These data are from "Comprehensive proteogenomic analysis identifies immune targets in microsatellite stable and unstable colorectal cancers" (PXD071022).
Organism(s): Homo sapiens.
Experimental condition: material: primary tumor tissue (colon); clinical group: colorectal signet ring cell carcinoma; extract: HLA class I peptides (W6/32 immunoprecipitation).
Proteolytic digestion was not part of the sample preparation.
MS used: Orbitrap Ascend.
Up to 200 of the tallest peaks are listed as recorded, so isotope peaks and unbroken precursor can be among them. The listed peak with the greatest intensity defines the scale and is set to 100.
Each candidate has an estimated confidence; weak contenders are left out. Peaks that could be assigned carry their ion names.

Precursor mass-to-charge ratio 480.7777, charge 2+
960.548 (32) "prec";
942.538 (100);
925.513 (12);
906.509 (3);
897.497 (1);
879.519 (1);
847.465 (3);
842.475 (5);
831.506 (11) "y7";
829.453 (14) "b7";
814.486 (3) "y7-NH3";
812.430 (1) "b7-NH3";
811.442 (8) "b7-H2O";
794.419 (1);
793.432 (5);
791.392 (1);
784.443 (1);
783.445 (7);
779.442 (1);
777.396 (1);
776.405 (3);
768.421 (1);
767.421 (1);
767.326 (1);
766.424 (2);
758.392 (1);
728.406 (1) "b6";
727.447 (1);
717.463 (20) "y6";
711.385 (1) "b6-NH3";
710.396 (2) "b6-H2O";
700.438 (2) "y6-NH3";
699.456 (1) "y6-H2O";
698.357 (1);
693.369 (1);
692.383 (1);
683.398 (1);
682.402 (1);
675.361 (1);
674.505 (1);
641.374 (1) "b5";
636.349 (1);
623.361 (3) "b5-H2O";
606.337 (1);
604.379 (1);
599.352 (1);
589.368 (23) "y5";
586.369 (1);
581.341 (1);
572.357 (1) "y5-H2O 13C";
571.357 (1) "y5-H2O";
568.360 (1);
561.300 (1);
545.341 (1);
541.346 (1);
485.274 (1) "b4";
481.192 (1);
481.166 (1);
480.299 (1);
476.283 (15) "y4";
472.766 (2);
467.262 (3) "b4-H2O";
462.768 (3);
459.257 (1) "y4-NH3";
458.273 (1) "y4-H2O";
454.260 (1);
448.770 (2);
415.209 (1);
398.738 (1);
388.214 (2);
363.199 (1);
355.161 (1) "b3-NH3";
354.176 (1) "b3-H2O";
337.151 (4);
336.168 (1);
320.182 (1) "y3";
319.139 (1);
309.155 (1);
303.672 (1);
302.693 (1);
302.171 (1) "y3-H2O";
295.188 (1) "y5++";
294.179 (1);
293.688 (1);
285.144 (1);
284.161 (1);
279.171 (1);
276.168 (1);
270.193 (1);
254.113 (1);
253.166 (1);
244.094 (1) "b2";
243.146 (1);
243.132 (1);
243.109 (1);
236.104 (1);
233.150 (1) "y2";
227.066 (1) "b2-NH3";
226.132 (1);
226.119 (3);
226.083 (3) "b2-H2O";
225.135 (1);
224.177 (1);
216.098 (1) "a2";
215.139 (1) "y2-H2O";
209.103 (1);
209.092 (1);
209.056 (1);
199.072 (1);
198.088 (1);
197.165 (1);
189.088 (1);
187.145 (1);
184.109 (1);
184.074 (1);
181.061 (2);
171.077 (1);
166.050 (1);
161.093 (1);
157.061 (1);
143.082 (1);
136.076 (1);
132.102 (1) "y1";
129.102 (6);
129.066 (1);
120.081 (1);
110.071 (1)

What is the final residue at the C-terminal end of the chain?
Leucine or isoleucine, symbol L/I.

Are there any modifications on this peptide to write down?
No reportable modification.

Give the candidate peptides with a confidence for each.
ENKIRSTL (confidence 0.99)

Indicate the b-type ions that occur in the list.
b2, b4, b5, b6 and b7.

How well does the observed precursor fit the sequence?
Theory gives m/z 480.7773; the error is then +0.9 ppm.